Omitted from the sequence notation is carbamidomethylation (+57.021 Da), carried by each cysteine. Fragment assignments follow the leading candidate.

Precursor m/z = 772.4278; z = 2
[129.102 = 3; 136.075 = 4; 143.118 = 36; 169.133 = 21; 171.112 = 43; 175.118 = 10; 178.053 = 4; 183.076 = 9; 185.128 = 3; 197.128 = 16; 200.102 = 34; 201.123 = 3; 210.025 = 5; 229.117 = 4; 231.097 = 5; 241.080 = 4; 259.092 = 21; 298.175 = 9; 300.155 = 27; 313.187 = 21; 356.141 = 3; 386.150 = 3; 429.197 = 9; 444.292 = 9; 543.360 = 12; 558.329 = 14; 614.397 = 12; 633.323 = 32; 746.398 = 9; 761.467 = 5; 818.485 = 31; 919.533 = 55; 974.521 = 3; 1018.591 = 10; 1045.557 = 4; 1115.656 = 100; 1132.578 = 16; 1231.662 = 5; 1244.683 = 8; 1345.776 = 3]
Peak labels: y1 (175.118), y4 (444.292), y5 (543.360), y6 (614.397), y7 (761.467), y8 (818.485), y9 (919.533), y10 (1018.591), y11 (1115.656), y11^2 (558.329), y12 (1244.683), b2 (171.112), b3 (300.155), b4 (429.197), a2 (143.118), int. PV-CO (169.133), int. PV (197.128), int. VT (201.123), int. VE (229.117), int. EE-CO (231.097), int. EE-H2O (241.080), int. EE (259.092), int. PVT (298.175), int. EEP (356.141)
Candidate sequences:
1. AVEEPVTGFAVAVVR: confident
Modifications: none
Chemical formula: C70H114N18O21
Mass error: +0.3 ppm
Organism: Amycolatopsis mediterranei
Precursor neutral mass: 1542.841 Da
Order not shown by the fragments: A1-V2, A12-V14
Likely interfering peptide: AQLVSALDLPPYEK [z=2] - b2 (200.102), b3 (313.187), y5 (633.323), y8 (974.521), y9 (1045.557), y10 (1132.578)

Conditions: Sampled organism(s): Amycolatopsis mediterranei S699. Experimental condition: material: cells. Proteins were proteolysed with trypsin. Spectra from Q Exactive.